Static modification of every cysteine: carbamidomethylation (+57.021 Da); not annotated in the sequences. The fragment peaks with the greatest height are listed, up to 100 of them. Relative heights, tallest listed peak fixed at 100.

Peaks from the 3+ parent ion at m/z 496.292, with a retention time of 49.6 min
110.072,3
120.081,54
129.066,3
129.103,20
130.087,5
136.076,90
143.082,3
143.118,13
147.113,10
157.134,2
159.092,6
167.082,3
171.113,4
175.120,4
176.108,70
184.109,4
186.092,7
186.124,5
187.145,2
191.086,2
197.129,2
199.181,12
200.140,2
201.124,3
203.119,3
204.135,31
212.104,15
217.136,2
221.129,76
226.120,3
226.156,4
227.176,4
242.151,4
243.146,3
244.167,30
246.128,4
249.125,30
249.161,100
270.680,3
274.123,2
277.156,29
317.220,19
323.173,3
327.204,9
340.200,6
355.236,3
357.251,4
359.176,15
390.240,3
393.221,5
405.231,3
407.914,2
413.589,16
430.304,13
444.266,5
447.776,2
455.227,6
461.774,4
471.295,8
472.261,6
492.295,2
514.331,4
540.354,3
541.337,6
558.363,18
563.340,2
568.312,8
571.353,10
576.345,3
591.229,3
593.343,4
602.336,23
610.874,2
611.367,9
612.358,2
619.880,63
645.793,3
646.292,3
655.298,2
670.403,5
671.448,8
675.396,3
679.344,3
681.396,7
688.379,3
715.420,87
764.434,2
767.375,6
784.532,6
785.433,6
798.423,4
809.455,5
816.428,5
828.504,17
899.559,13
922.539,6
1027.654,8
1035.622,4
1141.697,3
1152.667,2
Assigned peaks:
147.113 → y1
204.135 → y2
317.220 → y3
430.304 → y4
558.363 → y5
671.448 → y6
784.532 → y7
899.559 → y8
1027.654 → y9
514.331 → y9++
1141.697 → y10
571.353 → y10++
619.880 → y11++
413.589 → y11+++
670.403 → y12++
249.125 → b2
816.428 → b7
129.103 → y1-H2O
130.087 → y1-NH3
186.124 → y2-H2O
541.337 → y5-NH3
610.874 → y11-H2O++
611.367 → y11-NH3++
798.423 → b7-H2O
221.129 → a2
340.200 → internal-PNK
355.236 → internal-LIQ
455.227 → internal-PNKD
568.312 → internal-PNKDL
681.396 → internal-PNKDLI
120.081 → imm. F
Possible identities:
1. FTPNKDLIQIIGK (0.99)
Modifications: none | Molecular formula: C69H115N17O19 | Theoretical neutral mass: 1485.8555 Da | Explained intensity: 40% | Measured neutral mass: 1485.854 Da | Residues whose order the peaks leave open: none
Looks chimeric with: YLLMNLPK/2 at m/z 496.29, with y2 244.167, b2 277.156, y3 357.251, b3 390.240, y4 471.295, y5 602.336, y6 715.420, y7 828.504

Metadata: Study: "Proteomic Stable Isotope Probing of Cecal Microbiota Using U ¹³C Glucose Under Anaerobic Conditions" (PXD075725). The sample: organism: mouse cecal microbiota; treatment: 100% U-13C glucose labelling; medium: deoxygenated M9 medium with 0.3 g/L sodium thioglycolate; setting: anaerobic incubation. Protease used: trypsin. MS/MS on Orbitrap Fusion Lumos, fragmentation by HCD.